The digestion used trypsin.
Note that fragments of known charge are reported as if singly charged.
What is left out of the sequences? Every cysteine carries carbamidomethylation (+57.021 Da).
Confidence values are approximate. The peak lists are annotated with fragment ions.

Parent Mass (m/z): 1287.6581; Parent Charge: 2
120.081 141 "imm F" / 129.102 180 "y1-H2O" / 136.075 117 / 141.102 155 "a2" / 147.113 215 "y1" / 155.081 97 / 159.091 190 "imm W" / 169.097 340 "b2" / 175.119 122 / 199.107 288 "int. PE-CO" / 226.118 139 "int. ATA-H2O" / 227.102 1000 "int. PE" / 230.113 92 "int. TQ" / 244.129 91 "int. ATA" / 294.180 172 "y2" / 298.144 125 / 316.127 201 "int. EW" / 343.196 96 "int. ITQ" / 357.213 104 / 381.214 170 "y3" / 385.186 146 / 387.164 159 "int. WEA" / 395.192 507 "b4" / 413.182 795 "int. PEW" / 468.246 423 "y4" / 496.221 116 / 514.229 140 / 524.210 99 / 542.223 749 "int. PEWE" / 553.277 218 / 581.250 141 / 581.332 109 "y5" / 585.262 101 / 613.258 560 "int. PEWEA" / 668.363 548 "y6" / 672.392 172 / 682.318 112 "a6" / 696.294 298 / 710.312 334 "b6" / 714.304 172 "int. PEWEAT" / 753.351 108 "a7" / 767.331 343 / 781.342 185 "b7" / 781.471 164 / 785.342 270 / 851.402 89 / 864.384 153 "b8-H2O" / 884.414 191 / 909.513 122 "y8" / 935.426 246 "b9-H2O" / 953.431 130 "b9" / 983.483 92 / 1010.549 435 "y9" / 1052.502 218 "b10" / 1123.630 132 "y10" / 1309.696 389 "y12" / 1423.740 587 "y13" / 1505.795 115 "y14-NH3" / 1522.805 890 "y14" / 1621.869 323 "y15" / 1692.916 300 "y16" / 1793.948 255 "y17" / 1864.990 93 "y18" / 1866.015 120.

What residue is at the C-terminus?
Lysine, K.

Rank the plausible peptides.
PAPEWEATAVVNGEITQLSLSSFK [very strong]

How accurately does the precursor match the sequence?
The theoretical m/z is 1287.6579, which gives an error of +0.1 ppm.

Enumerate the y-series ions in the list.
y1, y2, y3, y4, y5, y6, y8, y9, y10, y12, y13, y14, y15, y16, y17 and y18.

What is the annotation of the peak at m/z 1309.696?
What appears at m/z 1309.696 is y12, namely the last 12 residues (GEITQLSLSSFK), charge 1+.

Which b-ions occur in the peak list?
b2, b4, b6, b7, b9 and b10.